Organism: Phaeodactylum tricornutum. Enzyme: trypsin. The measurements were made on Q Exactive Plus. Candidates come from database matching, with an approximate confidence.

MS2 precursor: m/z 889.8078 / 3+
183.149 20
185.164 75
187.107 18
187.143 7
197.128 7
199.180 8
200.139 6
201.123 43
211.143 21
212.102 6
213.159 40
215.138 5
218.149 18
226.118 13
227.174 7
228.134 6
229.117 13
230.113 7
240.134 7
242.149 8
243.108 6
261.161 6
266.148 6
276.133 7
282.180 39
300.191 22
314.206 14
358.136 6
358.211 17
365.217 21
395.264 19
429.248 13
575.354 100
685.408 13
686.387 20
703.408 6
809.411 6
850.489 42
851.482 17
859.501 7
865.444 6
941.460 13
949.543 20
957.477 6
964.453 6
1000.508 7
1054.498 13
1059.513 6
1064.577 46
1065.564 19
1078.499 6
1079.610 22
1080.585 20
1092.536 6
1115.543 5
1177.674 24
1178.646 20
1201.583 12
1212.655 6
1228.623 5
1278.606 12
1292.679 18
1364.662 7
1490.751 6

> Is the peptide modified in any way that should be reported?
Modifications to report: none.

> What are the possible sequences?
LVSILQNKDSNYDIDVFQPLFAK (very high)

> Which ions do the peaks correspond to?
PL-CO internal 183.149
a2 185.164
VS internal 187.107
IL-CO internal 199.180
y2-H2O 200.139
y2-NH3 201.123
PL internal 211.143
b2 213.159
y2 218.149
QP internal 226.118
IL internal 227.174
DI internal 229.117
LQ internal 242.149
QN internal 243.108
LF internal 261.161
FQ internal 276.133
b3-H2O 282.180
b3 300.191
SIL internal 314.206
PLF internal 358.211
y3 365.217
b4-H2O 395.264
PLFA internal 429.248
y5 575.354
y6-NH3 686.387
y6 703.408
y7 850.489
y16-H2O++ 941.460
y8 949.543
y9 1064.577
b10-H2O 1080.585
y10 1177.674
b11 1212.655
y11 1292.679
b13 1490.751

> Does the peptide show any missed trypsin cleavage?
The number of missed sites is 1: after K8.